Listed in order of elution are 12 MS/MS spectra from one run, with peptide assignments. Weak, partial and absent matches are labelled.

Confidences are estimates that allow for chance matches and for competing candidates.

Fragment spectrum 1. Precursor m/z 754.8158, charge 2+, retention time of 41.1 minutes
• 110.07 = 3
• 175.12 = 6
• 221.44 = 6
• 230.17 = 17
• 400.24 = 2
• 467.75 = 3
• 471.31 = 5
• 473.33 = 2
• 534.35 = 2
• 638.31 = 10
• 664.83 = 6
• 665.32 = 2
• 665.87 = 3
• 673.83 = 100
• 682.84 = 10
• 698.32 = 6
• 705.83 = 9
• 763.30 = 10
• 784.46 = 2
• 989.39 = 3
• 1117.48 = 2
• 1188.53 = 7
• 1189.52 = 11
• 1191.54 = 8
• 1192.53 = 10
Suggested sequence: not identified

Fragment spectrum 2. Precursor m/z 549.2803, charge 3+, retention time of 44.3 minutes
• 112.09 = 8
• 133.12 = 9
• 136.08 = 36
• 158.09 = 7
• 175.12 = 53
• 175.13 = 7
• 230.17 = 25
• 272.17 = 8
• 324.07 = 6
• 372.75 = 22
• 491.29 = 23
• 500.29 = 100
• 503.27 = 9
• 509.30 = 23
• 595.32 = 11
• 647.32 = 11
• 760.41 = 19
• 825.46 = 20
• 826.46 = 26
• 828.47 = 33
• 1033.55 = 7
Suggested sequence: not identified

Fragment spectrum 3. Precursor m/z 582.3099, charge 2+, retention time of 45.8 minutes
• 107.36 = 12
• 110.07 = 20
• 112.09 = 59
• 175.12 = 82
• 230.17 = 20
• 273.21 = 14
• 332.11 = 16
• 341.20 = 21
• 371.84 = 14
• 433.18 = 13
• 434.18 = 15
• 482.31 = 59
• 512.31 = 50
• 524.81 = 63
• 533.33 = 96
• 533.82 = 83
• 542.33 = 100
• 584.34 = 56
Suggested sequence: unknown

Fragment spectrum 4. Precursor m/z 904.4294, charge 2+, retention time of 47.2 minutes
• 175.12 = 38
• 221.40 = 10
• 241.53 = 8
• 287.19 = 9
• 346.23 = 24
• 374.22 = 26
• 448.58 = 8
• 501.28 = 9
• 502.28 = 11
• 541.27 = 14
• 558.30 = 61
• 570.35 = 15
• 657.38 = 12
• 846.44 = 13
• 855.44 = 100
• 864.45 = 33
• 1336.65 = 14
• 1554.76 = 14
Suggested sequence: [TMT6plex]-GSPVSSPQNS[Phospho]PGTQR [weak, 55%]; or [TMT6plex]-GSPVSS[Phospho]PQNSPGTQR [very weak, 30%]
Positional isomers that this scan does not fully resolve.
Source protein: E3 ubiquitin-protein ligase HECW2 (Hecw2, Q6I6G8)
Location: 1172-1186
Taxon: Mus musculus
What each peak is for the leading candidate:
y1 +R 175.12
y5 558.30
b1 +[TMT6plex]-G 287.19
b2 +S 374.22
b4 +PV 570.35
b5 +S 657.38
y5-NH3 541.27
a2 346.23
parent-H3PO4²⁺ 855.44

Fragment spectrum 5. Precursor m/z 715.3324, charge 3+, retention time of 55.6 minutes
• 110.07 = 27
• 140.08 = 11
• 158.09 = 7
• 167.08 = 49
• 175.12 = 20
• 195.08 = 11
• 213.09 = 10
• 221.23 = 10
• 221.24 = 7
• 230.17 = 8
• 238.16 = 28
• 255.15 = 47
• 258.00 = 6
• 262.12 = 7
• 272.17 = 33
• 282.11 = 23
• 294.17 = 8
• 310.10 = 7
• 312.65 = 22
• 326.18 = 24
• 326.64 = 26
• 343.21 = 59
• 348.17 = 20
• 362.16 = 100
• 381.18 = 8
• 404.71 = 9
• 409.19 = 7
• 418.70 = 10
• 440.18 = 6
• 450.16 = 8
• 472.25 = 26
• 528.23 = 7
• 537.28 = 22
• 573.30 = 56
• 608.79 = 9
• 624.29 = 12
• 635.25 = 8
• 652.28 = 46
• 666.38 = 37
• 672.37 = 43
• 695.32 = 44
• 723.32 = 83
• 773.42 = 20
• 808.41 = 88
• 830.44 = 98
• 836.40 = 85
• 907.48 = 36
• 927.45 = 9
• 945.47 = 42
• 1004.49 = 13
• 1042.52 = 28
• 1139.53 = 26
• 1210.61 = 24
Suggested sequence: none found

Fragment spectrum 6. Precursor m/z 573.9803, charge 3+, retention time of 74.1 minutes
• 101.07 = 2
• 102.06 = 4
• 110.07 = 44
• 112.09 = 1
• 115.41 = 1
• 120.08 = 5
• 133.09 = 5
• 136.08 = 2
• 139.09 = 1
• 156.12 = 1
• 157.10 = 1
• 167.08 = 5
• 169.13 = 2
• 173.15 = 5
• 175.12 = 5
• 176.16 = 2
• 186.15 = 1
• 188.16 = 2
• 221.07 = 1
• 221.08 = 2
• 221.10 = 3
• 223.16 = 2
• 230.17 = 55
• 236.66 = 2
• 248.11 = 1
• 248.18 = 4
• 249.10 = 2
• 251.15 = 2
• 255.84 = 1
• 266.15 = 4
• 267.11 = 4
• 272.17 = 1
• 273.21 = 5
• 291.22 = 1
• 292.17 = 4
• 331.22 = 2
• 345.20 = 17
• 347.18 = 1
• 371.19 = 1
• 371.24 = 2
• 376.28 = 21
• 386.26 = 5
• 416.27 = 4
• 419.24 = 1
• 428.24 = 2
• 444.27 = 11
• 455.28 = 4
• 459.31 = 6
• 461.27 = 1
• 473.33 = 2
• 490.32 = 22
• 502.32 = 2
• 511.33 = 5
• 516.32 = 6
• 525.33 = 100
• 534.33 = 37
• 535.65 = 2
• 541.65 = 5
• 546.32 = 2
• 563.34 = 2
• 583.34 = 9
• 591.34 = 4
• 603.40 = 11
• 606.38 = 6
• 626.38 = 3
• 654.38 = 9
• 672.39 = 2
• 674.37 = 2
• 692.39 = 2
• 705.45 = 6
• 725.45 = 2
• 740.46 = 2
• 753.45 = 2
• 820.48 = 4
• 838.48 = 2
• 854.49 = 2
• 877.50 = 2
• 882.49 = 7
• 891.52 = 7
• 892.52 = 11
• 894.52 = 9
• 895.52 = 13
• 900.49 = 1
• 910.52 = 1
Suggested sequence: [TMT6plex]-GVS[Phospho]QAVEHINK[TMT6plex] [very strong, 99%]
Modifications: a TMT 6/10/11-plex tag on the N-terminus, phosphorylation on S3 and a TMT 6/10/11-plex tag on K11
Precursor mass error: +4.0 ppm
What each peak is:
y1 +K[TMT6plex] 376.28
y2 +N 490.32
y3 +I 603.40
y4 +H 740.46
b2 +[TMT6plex]-GV 386.26
b3-H3PO4 455.28
b4-H3PO4 583.34
b5-H3PO4 654.38
b6-H3PO4 753.45
b7-H3PO4 882.49
immonium Q 101.07
immonium E 102.06
immonium H 110.07
tag ion 230.17

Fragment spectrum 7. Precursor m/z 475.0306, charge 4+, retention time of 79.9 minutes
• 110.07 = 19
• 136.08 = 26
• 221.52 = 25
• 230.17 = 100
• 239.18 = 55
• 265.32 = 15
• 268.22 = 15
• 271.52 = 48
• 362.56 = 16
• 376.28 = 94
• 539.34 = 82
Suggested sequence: no peptide assigned

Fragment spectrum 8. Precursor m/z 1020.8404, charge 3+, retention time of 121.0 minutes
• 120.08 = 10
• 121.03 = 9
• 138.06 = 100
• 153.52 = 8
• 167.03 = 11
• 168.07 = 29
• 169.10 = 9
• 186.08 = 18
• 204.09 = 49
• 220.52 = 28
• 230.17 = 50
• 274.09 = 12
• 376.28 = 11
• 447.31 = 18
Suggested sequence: [Acetyl]-MTYFFIYVSTERAC[Carbamidomethyl]SLNNC[Carbamidomethyl]TIAK[TMT6plex] [weak, 60%]
What each peak is:
y1 +K[TMT6plex] 376.28
y2 +A 447.31
immonium F 120.08
tag ion 230.17

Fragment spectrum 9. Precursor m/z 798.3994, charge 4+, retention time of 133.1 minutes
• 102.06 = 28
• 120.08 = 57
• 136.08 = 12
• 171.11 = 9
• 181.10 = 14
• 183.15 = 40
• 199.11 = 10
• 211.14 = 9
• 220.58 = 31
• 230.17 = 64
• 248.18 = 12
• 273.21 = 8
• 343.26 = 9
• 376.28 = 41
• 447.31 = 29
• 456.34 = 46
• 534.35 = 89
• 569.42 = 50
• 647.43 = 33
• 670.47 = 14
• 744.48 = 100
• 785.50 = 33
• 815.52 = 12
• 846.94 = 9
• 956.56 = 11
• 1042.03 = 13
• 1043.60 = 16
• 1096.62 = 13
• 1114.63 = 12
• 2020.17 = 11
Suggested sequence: not identified

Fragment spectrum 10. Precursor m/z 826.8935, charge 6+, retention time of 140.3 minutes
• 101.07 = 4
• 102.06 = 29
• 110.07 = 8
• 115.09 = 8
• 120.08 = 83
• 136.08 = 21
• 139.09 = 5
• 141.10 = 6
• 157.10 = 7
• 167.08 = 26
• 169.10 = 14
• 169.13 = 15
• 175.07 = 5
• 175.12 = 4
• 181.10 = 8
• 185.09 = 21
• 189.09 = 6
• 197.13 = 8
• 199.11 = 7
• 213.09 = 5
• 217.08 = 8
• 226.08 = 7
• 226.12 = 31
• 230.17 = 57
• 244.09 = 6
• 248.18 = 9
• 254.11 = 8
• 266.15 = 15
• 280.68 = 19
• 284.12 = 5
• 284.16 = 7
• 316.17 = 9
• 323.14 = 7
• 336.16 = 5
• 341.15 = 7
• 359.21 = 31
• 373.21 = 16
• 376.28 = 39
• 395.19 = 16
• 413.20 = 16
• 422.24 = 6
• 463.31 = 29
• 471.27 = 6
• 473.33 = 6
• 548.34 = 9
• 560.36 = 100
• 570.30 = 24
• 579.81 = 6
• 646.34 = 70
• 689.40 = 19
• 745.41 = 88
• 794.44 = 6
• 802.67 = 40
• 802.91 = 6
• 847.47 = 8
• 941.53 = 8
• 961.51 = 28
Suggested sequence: unknown

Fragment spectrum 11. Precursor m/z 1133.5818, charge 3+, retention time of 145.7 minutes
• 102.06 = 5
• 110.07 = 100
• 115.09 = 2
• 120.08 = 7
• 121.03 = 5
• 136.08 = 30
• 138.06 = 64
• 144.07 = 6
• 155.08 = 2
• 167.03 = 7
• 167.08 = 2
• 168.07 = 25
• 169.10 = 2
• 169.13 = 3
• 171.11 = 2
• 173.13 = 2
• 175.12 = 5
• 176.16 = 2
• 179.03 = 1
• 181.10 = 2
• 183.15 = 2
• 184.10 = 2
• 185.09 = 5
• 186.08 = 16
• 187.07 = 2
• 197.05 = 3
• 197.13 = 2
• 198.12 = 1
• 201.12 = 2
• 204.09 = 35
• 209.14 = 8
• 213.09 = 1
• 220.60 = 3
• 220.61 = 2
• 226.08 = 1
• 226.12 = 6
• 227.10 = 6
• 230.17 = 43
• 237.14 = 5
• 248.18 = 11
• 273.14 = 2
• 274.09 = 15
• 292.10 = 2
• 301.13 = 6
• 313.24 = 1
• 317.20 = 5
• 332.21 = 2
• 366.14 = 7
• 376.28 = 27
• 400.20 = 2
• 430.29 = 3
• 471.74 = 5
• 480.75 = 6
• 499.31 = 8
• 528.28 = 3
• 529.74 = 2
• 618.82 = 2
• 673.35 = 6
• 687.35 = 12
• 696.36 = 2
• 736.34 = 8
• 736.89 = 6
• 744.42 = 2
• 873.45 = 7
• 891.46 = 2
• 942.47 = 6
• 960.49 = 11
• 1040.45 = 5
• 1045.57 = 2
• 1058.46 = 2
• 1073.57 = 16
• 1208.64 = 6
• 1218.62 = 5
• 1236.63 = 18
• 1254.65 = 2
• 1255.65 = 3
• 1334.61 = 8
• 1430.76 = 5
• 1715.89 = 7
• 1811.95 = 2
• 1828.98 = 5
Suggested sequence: no reliable match

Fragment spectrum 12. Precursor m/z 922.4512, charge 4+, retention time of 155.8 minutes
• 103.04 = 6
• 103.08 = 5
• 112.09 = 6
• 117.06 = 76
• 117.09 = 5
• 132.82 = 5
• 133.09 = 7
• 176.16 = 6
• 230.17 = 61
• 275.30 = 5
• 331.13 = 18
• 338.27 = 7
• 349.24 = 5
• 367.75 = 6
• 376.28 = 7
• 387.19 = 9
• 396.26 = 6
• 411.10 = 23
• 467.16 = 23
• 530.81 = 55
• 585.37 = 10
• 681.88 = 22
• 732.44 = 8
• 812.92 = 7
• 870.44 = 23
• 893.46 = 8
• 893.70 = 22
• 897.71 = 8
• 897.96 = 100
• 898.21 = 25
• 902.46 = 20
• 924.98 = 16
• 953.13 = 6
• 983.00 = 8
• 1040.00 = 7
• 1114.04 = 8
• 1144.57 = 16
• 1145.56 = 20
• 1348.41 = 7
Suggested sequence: unassigned

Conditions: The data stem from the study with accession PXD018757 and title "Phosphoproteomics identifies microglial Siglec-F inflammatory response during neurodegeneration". The biological material was derived from Mus musculus. The sample: method: TMT labelled, phosphopeptide enrichment, LC-MS/MS. Proteolysis was carried out with trypsin. Spectra were acquired by HCD fragmentation.